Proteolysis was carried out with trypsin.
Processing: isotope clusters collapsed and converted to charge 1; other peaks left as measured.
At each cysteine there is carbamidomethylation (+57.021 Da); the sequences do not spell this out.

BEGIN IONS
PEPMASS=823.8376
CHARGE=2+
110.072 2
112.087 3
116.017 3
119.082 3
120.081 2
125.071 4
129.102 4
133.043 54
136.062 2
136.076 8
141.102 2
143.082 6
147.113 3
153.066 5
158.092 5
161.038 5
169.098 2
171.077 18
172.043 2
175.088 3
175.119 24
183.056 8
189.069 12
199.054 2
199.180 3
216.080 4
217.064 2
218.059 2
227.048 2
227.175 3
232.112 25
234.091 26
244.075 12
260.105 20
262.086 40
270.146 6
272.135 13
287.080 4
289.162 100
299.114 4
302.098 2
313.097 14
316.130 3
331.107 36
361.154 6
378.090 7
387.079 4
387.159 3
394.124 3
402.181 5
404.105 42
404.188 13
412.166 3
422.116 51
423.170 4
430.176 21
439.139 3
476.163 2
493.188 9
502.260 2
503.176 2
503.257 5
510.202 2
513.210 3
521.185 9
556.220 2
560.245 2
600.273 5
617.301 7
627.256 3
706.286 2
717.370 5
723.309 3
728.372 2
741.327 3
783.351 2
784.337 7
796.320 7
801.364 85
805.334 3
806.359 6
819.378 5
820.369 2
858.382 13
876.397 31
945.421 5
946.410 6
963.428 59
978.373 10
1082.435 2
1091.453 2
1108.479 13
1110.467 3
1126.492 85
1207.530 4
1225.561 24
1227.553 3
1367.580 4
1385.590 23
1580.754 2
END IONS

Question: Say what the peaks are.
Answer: {"175.12": "y1 +R", "289.16": "y2 +N", "404.19": "y3 +D", "503.26": "y4 +V", "617.30": "y5 +N", "819.38": "y6 +W[Oxidation]", "876.40": "y7 +G", "963.43": "y8 +S", "1126.49": "y9 +Y", "1225.56": "y10 +V", "1385.59": "y11 +C", "262.09": "b2 +CT", "422.12": "b3 +C", "521.19": "b4 +V", "158.09": "y1-NH3", "272.14": "y2-NH3", "387.16": "y3-NH3", "600.27": "y5-NH3", "801.36": "y6-H2O", "858.38": "y7-H2O", "945.42": "y8-H2O", "946.41": "y8-NH3", "1108.48": "y9-H2O", "1367.58": "y11-H2O", "244.08": "b2-H2O", "404.11": "b3-H2O", "503.18": "b4-H2O", "133.04": "a1", "234.09": "a2", "394.12": "a3", "493.19": "a4", "232.11": "CV-CO internal", "260.11": "CV internal", "361.15": "TCV internal", "423.17": "CVY internal", "510.20": "CVYS internal", "112.09": "imm R-NH3", "136.08": "imm Y"}

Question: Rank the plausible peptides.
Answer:
- CTCVYSGW[Oxidation]NVDNR [good]

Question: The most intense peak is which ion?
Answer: Ion y2 is the peak at m/z 289.162: the last 2 residues (NR), charge 1+.

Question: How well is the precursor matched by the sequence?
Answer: m/z calculated: 823.8379. Resulting error: -0.4 ppm.

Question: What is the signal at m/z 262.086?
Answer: The peak at m/z 262.086 comes from b2, that is, the first 2 residues (CT), charge 1+.